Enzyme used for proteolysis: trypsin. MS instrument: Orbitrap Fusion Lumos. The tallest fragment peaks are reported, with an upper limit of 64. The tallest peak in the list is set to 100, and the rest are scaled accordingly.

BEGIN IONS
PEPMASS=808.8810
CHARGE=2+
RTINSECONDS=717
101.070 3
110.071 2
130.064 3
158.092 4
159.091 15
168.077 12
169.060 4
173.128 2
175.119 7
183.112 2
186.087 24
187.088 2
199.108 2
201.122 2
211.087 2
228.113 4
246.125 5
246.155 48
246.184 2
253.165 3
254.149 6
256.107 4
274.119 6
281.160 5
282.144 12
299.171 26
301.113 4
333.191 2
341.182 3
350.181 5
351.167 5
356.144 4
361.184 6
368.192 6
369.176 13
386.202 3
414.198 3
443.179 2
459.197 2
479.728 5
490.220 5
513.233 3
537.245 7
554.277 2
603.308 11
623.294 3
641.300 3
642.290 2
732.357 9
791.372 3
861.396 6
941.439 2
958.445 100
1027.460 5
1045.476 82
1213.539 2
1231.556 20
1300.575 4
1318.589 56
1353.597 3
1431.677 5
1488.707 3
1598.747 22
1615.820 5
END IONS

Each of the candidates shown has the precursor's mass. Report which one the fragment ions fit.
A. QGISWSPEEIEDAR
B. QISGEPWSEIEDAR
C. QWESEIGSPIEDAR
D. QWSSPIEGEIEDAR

Best fit: A
Matched b and y fragment ions: 17 for A, 9 for B, 6 for C and 7 for D.

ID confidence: 99%
Fragment ions:
958.445: y8
1045.476: y9
1318.589: y11
246.155: y2
299.171: b3
186.087: b2
1231.556: y10
159.091: immonium W
369.176: b4-NH3
168.077: b2-H2O
282.144: b3-NH3
603.308: y5
732.357: y6
175.119: y1
361.184: y3
368.192: b4-H2O
861.396: y7
274.119: internal SW
1027.460: y9-H2O
1431.677: y12
281.160: b3-H2O
490.220: y4
246.125: internal SW-CO
479.728: y8 2+
169.060: b2-NH3
356.144: internal PEE
158.092: a2
256.107: internal SW-H2O
1300.575: y11-H2O
641.300: b6-H2O
1353.597: b12-H2O
386.202: b4
101.070: a1
1488.707: y13
201.122: internal IS
173.128: internal IS-CO
183.112: internal IS-H2O
443.179: internal SPEE
1213.539: y10-H2O
554.277: b5-H2O
642.290: b6-NH3